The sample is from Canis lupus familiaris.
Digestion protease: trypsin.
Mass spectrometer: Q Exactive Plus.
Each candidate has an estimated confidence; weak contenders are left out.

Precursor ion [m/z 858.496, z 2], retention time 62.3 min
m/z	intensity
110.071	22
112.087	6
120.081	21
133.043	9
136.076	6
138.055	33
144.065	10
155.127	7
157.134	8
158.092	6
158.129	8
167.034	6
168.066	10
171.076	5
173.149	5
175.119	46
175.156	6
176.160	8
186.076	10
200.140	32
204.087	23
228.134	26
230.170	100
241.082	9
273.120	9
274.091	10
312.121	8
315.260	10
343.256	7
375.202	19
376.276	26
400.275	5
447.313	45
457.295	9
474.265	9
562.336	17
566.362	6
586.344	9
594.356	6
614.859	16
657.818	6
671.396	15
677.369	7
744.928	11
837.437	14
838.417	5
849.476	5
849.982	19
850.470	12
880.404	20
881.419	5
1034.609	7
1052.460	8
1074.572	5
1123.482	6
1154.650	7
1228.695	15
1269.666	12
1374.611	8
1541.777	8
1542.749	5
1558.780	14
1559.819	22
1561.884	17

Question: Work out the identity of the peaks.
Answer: 376.28 [y1 +K[+229.1629]], 447.31 [y2 +A], 562.34 [y3 +D], 677.37 [y4 +D], 1034.61 [y5 +K[+229.1629]], 586.34 [y6++ +H], 1228.70 [y7 +G], 614.86 [y7++], 671.40 [y8++ +L], 744.93 [y9++ +F], 228.13 [b2 +NL], 375.20 [b3 +F], 1154.65 [b8], 1269.67 [b9 +D], 200.14 [a2], 849.48 [prec-H2O++], 849.98 [prec-NH3++], 110.07 [imm H], 120.08 [imm F], 230.17 [intact tag]

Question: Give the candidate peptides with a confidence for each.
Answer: NLFLGHK[+229.1629]DDAK[+229.1629]
Est. probability: 99%

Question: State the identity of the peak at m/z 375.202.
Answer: m/z 375.202 is due to b3, that is, the first 3 residues (NLF), charge 1+.

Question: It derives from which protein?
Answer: Haptoglobin (HP, P19006), residues 126 to 136 (not unique: other genes encoding it, 2).

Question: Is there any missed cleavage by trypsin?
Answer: After K7; 1 in total.